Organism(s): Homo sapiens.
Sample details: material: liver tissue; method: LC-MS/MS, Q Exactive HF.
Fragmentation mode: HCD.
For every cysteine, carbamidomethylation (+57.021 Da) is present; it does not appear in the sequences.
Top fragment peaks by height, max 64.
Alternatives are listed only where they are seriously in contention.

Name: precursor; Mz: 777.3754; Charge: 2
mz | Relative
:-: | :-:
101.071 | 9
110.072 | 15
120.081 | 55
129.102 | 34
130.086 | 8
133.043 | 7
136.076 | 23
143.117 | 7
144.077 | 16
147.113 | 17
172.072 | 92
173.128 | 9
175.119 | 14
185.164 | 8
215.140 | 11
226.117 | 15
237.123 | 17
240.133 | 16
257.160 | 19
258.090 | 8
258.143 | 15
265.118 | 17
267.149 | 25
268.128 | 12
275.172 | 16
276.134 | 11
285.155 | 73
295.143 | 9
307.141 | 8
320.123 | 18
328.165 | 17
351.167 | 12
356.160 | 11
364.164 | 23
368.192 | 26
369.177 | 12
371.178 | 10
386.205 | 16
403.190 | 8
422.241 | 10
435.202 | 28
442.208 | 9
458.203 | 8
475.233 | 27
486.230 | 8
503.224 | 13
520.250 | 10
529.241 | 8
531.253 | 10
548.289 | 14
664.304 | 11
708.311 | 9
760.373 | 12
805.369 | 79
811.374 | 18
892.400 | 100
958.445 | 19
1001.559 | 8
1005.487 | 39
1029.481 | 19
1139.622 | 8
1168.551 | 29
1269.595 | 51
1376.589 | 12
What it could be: {"NGITYISPCLAGCK": "95%"}
Modifications: only the fixed ones
Elemental formula: C66H108N18O21S2
Monoisotopic mass: 1552.7378 Da
Intensity explained: 65%
Bonds covered: 12 of 13
Fragment annotation: 129.102 = y1-H2O; 130.086 = y1-NH3; 133.043 = C(cam) immonium; 136.076 = Y immonium; 144.077 = a2; 147.113 = y1; 172.072 = b2; 215.140 = internal IT; 237.123 = internal TY-CO; 257.160 = a3; 258.090 = internal PC; 265.118 = internal TY; 267.149 = b3-H2O; 268.128 = b3-NH3; 285.155 = b3; 307.141 = y2; 364.164 = y3; 368.192 = b4-H2O; 369.177 = b4-NH3; 386.205 = b4; 403.190 = y7++; 435.202 = y4; 458.203 = internal ISPC; 531.253 = b5-H2O; 548.289 = y5; 708.311 = y6; 805.369 = y7; 892.400 = y8; 1005.487 = y9; 1168.551 = y10; 1269.595 = y11